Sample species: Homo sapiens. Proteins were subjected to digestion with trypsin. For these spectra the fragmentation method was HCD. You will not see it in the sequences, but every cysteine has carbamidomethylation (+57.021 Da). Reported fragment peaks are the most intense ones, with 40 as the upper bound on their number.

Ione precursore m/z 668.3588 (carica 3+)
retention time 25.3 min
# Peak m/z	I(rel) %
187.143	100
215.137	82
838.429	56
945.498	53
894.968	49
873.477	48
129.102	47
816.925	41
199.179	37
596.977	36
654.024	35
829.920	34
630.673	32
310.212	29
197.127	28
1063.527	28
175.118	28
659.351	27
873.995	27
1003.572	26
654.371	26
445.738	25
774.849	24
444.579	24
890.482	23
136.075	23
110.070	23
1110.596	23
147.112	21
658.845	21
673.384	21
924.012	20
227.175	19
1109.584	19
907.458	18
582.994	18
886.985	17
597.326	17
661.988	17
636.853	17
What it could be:
- ITITN(+0.98)DKGRLSKEEIER (good)
Mods: deamidation on N5 | Calculated monoisotopic mass: 2002.0695 Da | Precursor error: -7.4 ppm | Cleavages seen: 4 of 16 | Neutral mass: 2002.055 Da | Order not fixed by the main ion series: T4-E16
Labelled peaks:
187.14 a2
215.14 b2
838.43 y14^2+
945.50 y16^2+
894.97 y15^2+
829.92 y14-NH3^2+
310.21 b3-H2O
197.13 b2-H2O
175.12 y1